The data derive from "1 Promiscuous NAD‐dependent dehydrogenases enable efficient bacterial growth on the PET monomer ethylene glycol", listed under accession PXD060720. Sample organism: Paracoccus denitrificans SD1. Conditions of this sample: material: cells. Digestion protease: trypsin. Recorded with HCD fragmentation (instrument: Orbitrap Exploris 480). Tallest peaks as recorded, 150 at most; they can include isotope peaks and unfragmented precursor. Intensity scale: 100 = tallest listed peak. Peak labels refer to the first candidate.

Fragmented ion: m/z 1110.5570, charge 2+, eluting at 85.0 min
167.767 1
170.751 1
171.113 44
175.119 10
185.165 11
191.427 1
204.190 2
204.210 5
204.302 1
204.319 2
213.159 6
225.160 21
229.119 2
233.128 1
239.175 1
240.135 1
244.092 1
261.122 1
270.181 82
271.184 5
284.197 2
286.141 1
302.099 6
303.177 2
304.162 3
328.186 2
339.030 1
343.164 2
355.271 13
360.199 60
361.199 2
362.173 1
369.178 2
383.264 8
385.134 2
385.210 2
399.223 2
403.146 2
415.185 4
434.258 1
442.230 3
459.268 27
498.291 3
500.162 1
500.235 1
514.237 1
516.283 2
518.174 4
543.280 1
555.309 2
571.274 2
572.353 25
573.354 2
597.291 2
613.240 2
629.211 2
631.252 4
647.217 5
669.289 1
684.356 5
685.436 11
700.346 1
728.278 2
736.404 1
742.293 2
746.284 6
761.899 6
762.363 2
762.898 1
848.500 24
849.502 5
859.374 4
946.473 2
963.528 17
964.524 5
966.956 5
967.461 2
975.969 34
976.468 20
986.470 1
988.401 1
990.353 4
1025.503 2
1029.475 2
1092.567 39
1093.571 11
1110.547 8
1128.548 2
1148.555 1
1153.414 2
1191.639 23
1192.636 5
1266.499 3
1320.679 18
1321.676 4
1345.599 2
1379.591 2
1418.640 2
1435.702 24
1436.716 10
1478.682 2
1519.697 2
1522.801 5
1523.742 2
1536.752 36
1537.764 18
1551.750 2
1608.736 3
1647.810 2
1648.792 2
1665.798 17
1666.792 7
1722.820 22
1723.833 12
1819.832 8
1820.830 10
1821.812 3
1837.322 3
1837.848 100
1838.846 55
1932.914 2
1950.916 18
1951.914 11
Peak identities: [(1837.848, "y16"), (270.181, "b3"), (360.199, "y3"), (1838.846, "y16 iso1"), (171.113, "b2"), (1092.567, "y9"), (1536.752, "y13"), (975.969, "y17^2+"), (459.268, "y4"), (572.353, "y5"), (848.500, "y7"), (1435.702, "y12"), (1191.639, "y10"), (1722.820, "y15"), (976.468, "y17^2+ iso1"), (1537.764, "y13 iso1"), (1320.679, "y11"), (1950.916, "y17"), (963.528, "y8"), (1665.798, "y14"), (355.271, "a4"), (1723.833, "y15 iso1"), (685.436, "y6"), (185.165, "internal VI-CO"), (1093.571, "y9 iso1"), (1951.914, "y17 iso1"), (175.119, "y1"), (1820.830, "y16-H2O iso1"), (1436.716, "y12 iso1"), (1819.832, "y16-H2O"), (383.264, "b4"), (1666.792, "y14 iso1"), (213.159, "internal VI"), (302.099, "internal N(+0.98)GE"), (1192.636, "y10 iso1"), (271.184, "b3 iso1"), (849.502, "y7 iso1"), (964.524, "y8 iso1"), (684.356, "b7"), (966.956, "y17-H2O^2+"), (1321.676, "y11 iso1"), (415.185, "internal IN(+0.98)GE"), (498.291, "b5"), (361.199, "y3 iso1"), (303.177, "y2"), (284.197, "internal AVI"), (1932.914, "y17-H2O"), (1025.503, "y18^2+"), (385.210, "internal VIN(+0.98)G"), (328.186, "internal VIN(+0.98)"), (1029.475, "b10"), (555.309, "b6"), (399.223, "internal AVIN(+0.98)"), (573.354, "y5 iso1"), (1128.548, "b11"), (403.146, "internal N(+0.98)GET"), (229.119, "internal IN(+0.98)"), (967.461, "y17-H2O^2+ iso1"), (286.141, "internal IN(+0.98)G")]
Interpretation: VAVIN(+0.98)GETDEVEDYLLVGQR, 99%
Modified residues: deamidation on N5
Formula: C96H154N24O36
Theoretical neutral mass: 2219.0958 Da
Precursor error: +1.7 ppm
Intensity explained: 85%
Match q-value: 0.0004
Protein: 40-residue YVTN family beta-propeller repeat protein (Pden_0027, A1AY00)